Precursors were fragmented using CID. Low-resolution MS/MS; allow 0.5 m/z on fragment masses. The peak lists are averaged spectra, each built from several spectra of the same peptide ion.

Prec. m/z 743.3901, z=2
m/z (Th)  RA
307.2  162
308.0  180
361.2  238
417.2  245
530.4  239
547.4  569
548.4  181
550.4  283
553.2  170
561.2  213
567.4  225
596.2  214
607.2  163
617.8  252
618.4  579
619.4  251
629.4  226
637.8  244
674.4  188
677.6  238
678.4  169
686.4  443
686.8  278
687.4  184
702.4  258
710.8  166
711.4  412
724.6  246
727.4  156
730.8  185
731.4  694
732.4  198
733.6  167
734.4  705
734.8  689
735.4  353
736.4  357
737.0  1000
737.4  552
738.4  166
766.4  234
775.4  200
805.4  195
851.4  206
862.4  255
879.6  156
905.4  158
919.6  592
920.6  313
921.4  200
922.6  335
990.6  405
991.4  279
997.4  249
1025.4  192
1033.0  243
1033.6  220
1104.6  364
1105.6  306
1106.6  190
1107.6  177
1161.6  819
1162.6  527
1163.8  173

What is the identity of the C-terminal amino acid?
Lysine (K).

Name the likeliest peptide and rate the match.
NPLGNAGMLAGEITK
Estimated probability: 99%
Also possible: n/a

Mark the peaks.
b(3)-H2O+	307.2
y(3)+	361.2
y(5)+	547.4
y(5)+ 13C	548.4
b(6)+	567.4
y(6)+	618.4
y(6)+ 13C	619.4
y(14)++	686.4
a(8)+	727.4
y(7)+	731.4
y(7)+ 13C	732.4
prec-H2O++	734.4
b(8)-H2O+	737.4
b(9)-NH3+	851.4
y(8)+	862.4
y(9)+	919.6
y(9)+ 13C	920.6
y(10)+	990.6
y(10)+ 13C	991.4
y(11)+	1104.6
y(11)+ 13C	1105.6
y(12)+	1161.6
y(12)+ 13C	1162.6